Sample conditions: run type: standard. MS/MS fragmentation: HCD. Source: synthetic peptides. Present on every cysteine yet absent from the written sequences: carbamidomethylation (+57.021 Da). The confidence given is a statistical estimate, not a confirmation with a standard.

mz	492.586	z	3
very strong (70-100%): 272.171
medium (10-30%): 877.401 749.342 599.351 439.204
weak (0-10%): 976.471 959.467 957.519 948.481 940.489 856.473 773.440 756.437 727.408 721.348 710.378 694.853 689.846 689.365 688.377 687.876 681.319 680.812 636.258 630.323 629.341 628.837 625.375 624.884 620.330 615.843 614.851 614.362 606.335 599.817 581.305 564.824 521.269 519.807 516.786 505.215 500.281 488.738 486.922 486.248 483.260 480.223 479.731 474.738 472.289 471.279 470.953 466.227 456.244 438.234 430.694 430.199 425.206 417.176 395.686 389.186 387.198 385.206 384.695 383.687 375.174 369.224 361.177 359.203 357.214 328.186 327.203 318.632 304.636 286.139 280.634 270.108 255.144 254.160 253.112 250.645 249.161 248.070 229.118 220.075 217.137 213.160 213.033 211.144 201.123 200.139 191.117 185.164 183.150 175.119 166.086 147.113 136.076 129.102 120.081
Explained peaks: 175.119 y1 +R; 272.171 y2 +P; 387.198 y3 +D; 500.281 y4 +L; 250.645 y4++; 599.351 y5 +V; 727.408 y6 +Q; 694.853 y11++; 248.070 b2 +SC; 505.215 b4 +TR; 253.112 b4++; 636.258 b5 +M; 318.632 b5++; 749.342 b6 +I; 375.174 b6++; 877.401 b7 +Q; 439.204 b7++; 976.471 b8 +V; 488.738 b8++; 254.160 y2-H2O; 255.144 y2-NH3; 483.260 y4-NH3; 710.378 y6-NH3; 606.335 y10-NH3++; 430.199 b7-H2O++; 430.694 b7-NH3++; 479.731 b8-H2O++; 480.223 b8-NH3++; 220.075 a2; 721.348 a6; 185.164 internal VL-CO; 201.123 internal LD-CO; 213.160 internal VL; 229.118 internal LD; 328.186 internal VLD; 456.244 internal QVLD
Assignment: SCTRMIQVLDPR
Confidence in the match: confident, 99%
Theoretical neutral mass: 1474.7385 Da
Explained intensity: 63%
Bonds covered: 10 of 11
Observed mass: 1474.736 Da